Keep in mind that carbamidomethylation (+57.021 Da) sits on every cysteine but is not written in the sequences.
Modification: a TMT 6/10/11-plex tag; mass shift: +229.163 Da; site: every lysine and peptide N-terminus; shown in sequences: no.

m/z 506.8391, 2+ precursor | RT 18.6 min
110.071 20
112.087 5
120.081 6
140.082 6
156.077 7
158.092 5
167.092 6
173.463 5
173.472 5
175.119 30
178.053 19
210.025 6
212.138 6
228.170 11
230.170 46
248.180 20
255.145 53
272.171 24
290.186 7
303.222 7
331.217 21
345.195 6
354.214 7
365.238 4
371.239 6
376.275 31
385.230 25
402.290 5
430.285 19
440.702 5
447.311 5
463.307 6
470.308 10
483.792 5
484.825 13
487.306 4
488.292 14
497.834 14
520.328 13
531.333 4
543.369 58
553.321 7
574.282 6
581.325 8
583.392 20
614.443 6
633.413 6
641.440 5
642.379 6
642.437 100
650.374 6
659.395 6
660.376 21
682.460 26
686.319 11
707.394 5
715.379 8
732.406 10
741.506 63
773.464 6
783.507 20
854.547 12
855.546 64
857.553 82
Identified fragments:
y1 +R: 175.119
y2 +P: 272.171
y3 +V: 371.239
y4 +V: 470.308
y5 +L: 583.392
y6 +V: 682.460
b1 +T: 331.217
b2 +V: 430.285
b3 +L: 543.369
b4 +V: 642.437
b5 +V: 741.506
y1-NH3: 158.092
y2-NH3: 255.145
y3-NH3: 354.214
a1: 303.222
a2: 402.290
a4: 614.443
parent-H2O^2: 497.834
immonium R-NH3: 112.087
whole tag: 230.170
Best hit: TVLVVPR
Conf.: confident, 99%
Mods: only the fixed ones
Molecular formula: C44[13C]4H86N11[15N]O11
Monoisotopic mass: 1011.6644 Da
Error: -0.7 ppm
Intensity explained: 49%
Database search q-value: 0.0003
Species: Chaetomium thermophilum
Observed mass: 1011.664 Da
Residues the ladder does not order: none

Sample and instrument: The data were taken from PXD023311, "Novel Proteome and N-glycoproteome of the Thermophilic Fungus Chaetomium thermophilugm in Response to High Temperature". Organism of origin: Thermochaetoides thermophila. The proteins had been digested by trypsin. MS/MS on Q Exactive Plus, fragmentation by HCD.